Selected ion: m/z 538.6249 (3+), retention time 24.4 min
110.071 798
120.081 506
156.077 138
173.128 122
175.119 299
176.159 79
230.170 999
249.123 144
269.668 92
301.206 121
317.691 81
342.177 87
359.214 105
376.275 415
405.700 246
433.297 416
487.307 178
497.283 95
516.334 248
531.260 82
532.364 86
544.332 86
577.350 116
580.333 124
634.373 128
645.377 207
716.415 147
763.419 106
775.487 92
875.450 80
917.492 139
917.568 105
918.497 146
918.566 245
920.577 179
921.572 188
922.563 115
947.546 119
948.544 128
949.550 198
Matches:
1. FEK[TMT6plex]EAAEM[Oxidation]GK[TMT6plex] 99%
Elemental formula: C65[13C]8H118N14[15N]2O22S | Calculated mass: 1612.8536 Da | Error: -0.5 ppm | Intensity explained: 44% | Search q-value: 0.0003 | Neutral mass: 1612.853 Da | Residues the ladder does not order: F1-K3, A5-E7
Annotated peaks:
* 376.275 = y1
* 433.297 = y2
* 580.333 = y3
* 634.373 = b3
* 317.691 = b3^2+
* 763.419 = b4
* 516.334 = y3-CH4SO
* 645.377 = y4-CH4SO
* 716.415 = y5-CH4SO
* 249.123 = a2
* 120.081 = imm(F)
* 230.170 = cleaved tag

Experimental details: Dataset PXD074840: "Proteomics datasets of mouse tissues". The biological material was derived from Mus musculus. Conditions of this sample: strain: C57BL/6N; sex: male and female mixed in TMT set. Protease: trypsin. Measured on Orbitrap Exploris 240 (HCD).